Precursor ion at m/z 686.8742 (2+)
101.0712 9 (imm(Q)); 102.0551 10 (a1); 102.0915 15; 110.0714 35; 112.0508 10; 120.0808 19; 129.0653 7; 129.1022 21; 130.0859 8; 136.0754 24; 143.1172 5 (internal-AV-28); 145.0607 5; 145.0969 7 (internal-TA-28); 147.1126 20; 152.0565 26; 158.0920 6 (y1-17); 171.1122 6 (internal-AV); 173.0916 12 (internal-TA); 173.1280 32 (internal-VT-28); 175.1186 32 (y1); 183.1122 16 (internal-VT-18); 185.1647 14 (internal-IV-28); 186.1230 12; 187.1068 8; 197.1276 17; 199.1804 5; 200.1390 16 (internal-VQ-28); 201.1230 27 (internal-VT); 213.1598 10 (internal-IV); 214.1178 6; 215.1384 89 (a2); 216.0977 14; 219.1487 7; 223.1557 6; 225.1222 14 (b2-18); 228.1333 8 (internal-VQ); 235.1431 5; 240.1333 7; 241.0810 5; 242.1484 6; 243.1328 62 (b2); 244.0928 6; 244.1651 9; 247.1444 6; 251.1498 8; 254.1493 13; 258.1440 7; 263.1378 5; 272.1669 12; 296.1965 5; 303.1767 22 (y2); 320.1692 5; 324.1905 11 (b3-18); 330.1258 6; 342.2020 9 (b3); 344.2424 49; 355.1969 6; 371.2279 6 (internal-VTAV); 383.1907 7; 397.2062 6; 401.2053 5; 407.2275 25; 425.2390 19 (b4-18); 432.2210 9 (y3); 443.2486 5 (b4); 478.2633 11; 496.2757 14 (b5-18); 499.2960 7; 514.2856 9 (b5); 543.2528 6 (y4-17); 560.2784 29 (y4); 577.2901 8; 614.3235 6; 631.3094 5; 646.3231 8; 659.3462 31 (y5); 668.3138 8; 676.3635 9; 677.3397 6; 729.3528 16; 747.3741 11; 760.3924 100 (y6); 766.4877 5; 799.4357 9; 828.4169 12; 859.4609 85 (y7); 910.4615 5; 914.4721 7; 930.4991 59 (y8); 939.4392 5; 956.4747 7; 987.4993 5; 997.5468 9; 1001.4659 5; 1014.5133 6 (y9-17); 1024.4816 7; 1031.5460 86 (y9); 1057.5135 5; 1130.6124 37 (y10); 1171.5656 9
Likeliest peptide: EIVTAVTVQEQR (confidence 99%)
Modified residues: none; Elemental formula: C58H101N17O21; Monoisotopic mass: 1371.7358 Da; Precursor error: -1.4 ppm; Protein's organism: Danio rerio; Stretches of unproven order: E1-I2

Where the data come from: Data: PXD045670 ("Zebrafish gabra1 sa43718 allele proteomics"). Sample organism: Danio rerio. Experimental condition: material: whole brain homogenate. The peptides result from digestion with trypsin. Run on Q Exactive.